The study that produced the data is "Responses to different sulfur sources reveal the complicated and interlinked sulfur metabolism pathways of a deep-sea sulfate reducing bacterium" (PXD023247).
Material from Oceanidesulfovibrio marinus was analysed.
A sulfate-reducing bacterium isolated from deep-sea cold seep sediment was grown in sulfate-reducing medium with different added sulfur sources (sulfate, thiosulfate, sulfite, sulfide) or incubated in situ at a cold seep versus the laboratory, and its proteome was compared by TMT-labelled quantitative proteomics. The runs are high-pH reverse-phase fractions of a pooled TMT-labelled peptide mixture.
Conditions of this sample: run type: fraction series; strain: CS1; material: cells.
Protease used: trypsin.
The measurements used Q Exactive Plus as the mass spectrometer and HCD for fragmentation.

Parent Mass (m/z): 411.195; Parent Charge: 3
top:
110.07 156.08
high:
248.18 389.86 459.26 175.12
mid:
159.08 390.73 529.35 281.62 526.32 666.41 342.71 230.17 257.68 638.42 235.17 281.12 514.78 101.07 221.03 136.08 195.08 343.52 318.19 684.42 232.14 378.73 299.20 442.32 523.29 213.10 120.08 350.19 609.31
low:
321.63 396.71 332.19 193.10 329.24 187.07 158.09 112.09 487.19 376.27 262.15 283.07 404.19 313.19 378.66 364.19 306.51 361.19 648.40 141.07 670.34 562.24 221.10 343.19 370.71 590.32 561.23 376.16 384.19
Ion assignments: 156.08: y1, 213.10: y2, 376.16: y3, 321.63: y5++, 378.66: y7++, 590.32: b4, 364.19: b5++, 487.19: y4-H2O, 526.32: b4-CH4SO, 389.86: precursor-CH4SO+++, 110.07: imm H, 136.08: imm Y, 230.17: intact tag
Rank 1: [TMT6plex]-M[Oxidation]VGGHEYGH, very high
Theoretical neutral mass: 1230.5654 Da
Neutral mass: 1230.563 Da
Specificity: one end was not made by the enzyme